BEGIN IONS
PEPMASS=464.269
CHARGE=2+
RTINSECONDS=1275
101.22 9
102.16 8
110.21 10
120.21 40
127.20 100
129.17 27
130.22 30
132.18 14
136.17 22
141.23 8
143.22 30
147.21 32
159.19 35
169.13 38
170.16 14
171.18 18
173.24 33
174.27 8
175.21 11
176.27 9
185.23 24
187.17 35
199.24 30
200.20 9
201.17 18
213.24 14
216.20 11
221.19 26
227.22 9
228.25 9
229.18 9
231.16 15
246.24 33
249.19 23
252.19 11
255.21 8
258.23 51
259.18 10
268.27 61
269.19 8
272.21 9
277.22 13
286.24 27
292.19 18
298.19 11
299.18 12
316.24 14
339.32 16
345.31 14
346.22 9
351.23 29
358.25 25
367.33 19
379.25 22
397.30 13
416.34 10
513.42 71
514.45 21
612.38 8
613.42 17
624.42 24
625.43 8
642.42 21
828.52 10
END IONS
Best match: VWEPAVVK
Certainty: 0.99
Modified residues: none
Chemical formula: C45H70N10O11
Calculated mass: 926.5226 Da
Intensity explained: 34%
Protein match: T-complex protein 1 subunit eta (550694, A0A7M7H096)
Location: 491-498
Measured neutral mass: 926.523 Da
Specificity: one end was not made by the enzyme
Residues the ladder does not order: none
Marked peaks:
129.17,y1-18
147.21,y1
159.19,immonium W
228.25,y2-18
246.24,y2
258.23,a2
268.27,b2-18
286.24,b2
345.31,y3
397.30,b3-18
416.34,y4
513.42,y5
514.45,y5 isotope
624.42,y6-18
642.42,y6
828.52,y7

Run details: Taxonomy: Apis mellifera. Experimental condition: material: hemocytes; extract: cell-surface tryptic shaving peptides. enzyme=trypsin. The spectra come from Orbitrap Exploris 240, and fragmentation was by HCD. The fragment scans are low resolution (about ±0.5 m/z).